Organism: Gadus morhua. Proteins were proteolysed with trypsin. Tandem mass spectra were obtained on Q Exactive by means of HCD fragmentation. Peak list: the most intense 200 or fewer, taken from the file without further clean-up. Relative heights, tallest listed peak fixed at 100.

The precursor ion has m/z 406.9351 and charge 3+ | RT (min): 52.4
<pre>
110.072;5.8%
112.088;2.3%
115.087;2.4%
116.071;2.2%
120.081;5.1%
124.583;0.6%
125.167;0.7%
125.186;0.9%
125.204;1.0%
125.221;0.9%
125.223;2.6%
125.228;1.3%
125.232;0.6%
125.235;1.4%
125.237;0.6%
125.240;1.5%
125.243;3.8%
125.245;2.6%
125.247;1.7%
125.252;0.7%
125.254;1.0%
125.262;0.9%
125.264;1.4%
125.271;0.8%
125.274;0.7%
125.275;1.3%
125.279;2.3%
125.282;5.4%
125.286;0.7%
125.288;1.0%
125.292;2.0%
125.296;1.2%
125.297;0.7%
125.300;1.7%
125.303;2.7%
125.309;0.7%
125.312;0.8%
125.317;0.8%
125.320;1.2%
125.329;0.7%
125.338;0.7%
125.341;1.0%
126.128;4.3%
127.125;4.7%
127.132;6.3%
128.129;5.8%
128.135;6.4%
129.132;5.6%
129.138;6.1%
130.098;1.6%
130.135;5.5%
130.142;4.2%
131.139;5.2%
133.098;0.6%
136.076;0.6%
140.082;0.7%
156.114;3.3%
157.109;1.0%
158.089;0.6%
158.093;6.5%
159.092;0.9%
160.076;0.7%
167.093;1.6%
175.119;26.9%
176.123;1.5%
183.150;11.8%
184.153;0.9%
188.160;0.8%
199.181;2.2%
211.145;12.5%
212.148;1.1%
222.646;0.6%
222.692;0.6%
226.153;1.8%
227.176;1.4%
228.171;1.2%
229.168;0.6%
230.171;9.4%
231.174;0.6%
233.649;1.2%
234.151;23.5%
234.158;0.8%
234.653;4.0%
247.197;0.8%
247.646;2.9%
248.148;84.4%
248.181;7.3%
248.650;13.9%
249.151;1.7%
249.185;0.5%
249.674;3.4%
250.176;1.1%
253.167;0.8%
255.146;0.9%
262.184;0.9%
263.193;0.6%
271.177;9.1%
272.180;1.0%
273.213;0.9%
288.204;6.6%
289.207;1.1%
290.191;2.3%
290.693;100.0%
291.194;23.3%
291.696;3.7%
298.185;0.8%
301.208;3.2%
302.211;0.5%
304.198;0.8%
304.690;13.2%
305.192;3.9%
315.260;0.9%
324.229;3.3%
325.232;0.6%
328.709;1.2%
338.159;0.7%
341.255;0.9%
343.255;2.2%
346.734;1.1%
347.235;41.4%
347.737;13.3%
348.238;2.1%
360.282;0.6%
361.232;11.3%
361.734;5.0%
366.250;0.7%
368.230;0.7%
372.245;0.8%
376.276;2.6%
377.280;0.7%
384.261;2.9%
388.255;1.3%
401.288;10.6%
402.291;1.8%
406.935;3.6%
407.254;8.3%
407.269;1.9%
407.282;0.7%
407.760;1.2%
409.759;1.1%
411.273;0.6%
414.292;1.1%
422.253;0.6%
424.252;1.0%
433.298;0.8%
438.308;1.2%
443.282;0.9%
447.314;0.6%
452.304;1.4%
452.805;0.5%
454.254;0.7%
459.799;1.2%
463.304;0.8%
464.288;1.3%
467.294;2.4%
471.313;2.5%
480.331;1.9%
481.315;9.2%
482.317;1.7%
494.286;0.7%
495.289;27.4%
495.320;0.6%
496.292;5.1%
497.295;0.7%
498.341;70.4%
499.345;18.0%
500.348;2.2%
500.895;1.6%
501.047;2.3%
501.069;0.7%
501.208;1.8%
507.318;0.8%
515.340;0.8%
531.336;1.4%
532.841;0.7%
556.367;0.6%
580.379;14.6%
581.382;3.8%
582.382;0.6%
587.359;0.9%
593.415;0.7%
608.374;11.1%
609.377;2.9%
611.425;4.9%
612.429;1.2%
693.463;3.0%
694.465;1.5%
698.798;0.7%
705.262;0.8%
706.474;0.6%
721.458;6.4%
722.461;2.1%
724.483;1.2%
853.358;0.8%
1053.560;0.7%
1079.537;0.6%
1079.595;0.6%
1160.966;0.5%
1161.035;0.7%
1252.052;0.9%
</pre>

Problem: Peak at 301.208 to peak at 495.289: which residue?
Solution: Here the gap is 194.081, a match for histidine (H) with carbamidomethylation with its residue mass of 194.080.

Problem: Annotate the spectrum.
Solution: 175.119 (y1), 288.204 (y2), 401.288 (y3), 498.341 (y4), 249.674 (y4 2+), 611.425 (y5), 459.799 (y7 2+), 301.208 (b1), 495.289 (b2), 248.148 (b2 2+), 608.374 (b3), 304.690 (b3 2+), 721.458 (b4), 361.232 (b4 2+), 409.759 (b5 2+), 157.109 (y1-H2O), 158.093 (y1-NH3), 271.177 (y2-NH3), 384.261 (y3-NH3), 480.331 (y4-H2O), 481.315 (y4-NH3), 273.213 (a1), 467.294 (a2), 580.379 (a3), 693.463 (a4), 406.935 (precursor 3+), 183.150 (int(LP-CO)), 199.181 (int(LL-CO)), 211.145 (int(LP)), 227.176 (int(LL)), 324.229 (int(LLP)), 110.072 (immonium H), 112.088 (immonium R-NH3), 230.171 (whole tag), 126.128 (reporter ion), 127.125 (reporter ion), 127.132 (reporter ion), 128.129 (reporter ion), 128.135 (reporter ion), 129.132 (reporter ion), 129.138 (reporter ion), 130.135 (reporter ion), 130.142 (reporter ion), 131.139 (reporter ion), 176.123 (y1 isotope), 184.153 (int(LP-CO) isotope), 212.148 (int(LP) isotope), 231.174 (whole tag isotope), 248.650 (b2 2+ isotope), 249.151 (b2 2+ 2nd isotope), 250.176 (y4 2+ isotope), 272.180 (y2-NH3 isotope), 289.207 (y2 isotope), 302.211 (b1 isotope), 305.192 (b3 2+ isotope), 325.232 (int(LLP) isotope), 361.734 (b4 2+ isotope), 402.291 (y3 isotope), 407.269 (precursor 3+ isotope), 482.317 (y4-NH3 isotope), 496.292 (b2 isotope), 497.295 (b2 2nd isotope), 499.345 (y4 isotope), 500.348 (y4 2nd isotope), 581.382 (a3 isotope), 582.382 (a3 2nd isotope), 609.377 (b3 isotope), 612.429 (y5 isotope), 694.465 (a4 isotope), 722.461 (b4 isotope)

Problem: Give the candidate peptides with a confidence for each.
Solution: [TMT6plex]-AH[Carbamidomethyl]LLPLLR
Certainty: 90%